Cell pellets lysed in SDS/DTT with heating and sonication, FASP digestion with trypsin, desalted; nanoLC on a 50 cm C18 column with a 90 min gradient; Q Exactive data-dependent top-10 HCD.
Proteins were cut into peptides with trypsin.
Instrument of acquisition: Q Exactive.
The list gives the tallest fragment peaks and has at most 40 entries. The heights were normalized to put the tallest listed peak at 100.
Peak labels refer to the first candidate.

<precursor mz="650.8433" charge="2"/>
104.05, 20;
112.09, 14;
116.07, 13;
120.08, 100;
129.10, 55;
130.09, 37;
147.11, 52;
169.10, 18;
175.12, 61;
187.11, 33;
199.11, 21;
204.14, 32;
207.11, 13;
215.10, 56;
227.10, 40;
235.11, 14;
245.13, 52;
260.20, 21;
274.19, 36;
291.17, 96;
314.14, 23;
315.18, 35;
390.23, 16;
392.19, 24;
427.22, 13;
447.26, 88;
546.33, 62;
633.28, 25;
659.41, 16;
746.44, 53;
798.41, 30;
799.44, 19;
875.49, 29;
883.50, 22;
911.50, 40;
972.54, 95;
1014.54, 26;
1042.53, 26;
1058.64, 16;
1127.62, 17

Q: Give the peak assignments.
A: 147.11 (y1); 204.14 (y2); 291.17 (y3); 390.23 (y4); 447.26 (y5); 546.33 (y6); 659.41 (y7); 746.44 (y8); 875.49 (y9); 972.54 (y10); 215.10 (b2); 129.10 (y1-H2O); 130.09 (y1-NH3); 187.11 (a2); 199.11 (int. PE-CO); 227.10 (int. PE); 314.14 (int. PES); 427.22 (int. PESL)

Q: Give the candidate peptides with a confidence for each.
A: VDNPESLVGVSGK [confident]